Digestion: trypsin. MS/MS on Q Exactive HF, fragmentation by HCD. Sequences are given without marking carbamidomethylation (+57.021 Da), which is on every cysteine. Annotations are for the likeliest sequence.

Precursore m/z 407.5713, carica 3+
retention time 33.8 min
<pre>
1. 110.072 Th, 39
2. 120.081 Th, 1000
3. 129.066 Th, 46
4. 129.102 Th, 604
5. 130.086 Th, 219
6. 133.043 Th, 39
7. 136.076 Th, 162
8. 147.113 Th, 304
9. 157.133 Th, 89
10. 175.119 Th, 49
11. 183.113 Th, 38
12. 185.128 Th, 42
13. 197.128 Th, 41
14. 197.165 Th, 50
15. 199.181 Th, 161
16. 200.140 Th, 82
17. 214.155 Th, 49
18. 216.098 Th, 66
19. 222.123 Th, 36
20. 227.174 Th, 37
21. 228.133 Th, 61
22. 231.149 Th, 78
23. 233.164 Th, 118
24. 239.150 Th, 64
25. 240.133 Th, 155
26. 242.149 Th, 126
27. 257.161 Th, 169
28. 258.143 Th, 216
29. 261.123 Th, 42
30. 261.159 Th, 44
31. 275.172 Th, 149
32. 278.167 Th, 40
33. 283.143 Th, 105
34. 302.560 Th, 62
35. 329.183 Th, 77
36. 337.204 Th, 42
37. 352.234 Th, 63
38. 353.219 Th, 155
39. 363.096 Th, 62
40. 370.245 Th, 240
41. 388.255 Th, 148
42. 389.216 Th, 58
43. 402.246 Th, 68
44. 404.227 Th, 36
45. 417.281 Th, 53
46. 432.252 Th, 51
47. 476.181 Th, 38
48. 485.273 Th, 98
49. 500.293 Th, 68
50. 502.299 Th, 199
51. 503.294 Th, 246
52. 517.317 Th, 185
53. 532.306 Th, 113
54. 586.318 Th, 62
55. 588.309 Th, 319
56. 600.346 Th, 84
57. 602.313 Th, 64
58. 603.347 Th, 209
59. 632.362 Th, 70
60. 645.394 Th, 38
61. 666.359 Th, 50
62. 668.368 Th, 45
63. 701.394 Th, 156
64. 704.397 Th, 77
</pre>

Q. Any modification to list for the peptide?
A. No.

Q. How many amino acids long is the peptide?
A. Residue count: 10.

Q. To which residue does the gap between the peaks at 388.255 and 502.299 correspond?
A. That is a gap of 114.044, so it matches asparagine (N) (residue mass 114.043).

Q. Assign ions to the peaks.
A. 147.113: y1 +K, 275.172: y2 +Q, 388.255: y3 +L, 502.299: y4 +N, 603.347: y5 +T, 704.397: y6 +T, 257.161: b2 +KQ, 370.245: b3 +L, 517.317: b4 +F, 129.102: y1-H2O, 130.086: y1-NH3, 258.143: y2-NH3, 485.273: y4-NH3, 586.318: y5-NH3, 239.150: b2-H2O, 240.133: b2-NH3, 120.081: b2-H2O++, 352.234: b3-H2O, 353.219: b3-NH3, 500.293: b4-NH3, 600.346: b5-H2O, 701.394: b6-H2O, 200.140: internal NL-CO, 214.155: internal QL-CO, 216.098: internal TN, 228.133: internal NL, 233.164: internal LF-CO, 242.149: internal QL, 261.159: internal LF, 329.183: internal TNL, 389.216: internal QLF

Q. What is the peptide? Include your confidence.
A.
1. KQLFTTNLQK [99%]

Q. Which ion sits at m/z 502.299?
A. m/z: 502.299 | Ion: y4 | Description: the last 4 residues (NLQK), charge 1+

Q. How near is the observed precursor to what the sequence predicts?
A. The error is -0.3 ppm, given a calculated m/z of 407.5714.

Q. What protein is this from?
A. Cathepsin propeptide inhibitor domain-containing protein (GEV33_009597, A0A8J6HEX8), residues 48 to 57.

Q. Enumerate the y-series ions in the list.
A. y1, y2, y3, y4, y5 and y6.